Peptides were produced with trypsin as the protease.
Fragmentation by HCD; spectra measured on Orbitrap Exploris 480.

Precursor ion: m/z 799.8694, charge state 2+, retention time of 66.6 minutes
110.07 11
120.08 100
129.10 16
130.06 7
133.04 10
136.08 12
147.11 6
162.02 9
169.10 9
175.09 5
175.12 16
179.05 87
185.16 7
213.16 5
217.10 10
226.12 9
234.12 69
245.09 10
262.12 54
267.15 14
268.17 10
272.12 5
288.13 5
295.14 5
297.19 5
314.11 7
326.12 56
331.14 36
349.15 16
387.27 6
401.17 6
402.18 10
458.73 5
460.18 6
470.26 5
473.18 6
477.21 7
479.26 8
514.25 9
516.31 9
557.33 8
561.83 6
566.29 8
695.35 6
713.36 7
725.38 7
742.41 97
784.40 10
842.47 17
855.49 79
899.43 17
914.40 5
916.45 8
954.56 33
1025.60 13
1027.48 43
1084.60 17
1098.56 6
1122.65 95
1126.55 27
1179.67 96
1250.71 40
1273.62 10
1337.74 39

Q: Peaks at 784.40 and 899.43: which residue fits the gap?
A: A gap of 115.03 fits aspartate (D), residue mass 115.03.

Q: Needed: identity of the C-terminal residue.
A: C = cysteine.

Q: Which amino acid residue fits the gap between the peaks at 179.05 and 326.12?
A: Gap: 147.07 | Match: phenylalanine (F) | Residue mass: 147.07

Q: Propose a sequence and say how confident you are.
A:
1) LVEHSFADQVFFC[Carbamidomethyl] 99%

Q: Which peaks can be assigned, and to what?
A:
ion	m/z
y1+	179.05
y2+	326.12
y3+	473.18
b2+	213.16
b4+	479.26
b5+	566.29
b6+	713.36
b7+	784.40
b8+	899.43
b9+	1027.48
b9++	514.25
b10+	1126.55
b11+	1273.62
b6-H2O+	695.35
a2+	185.16
a10+	1098.56
imm(H)	110.07
imm(F)	120.08
imm(C(cam))	133.04

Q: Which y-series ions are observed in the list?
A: y1, y2 and y3.

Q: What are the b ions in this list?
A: b2, b4, b5, b6, b7, b8, b9, b10 and b11.

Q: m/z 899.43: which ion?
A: Identity of m/z 899.43: b8+ - the first 8 residues (LVEHSFAD), charge 1+.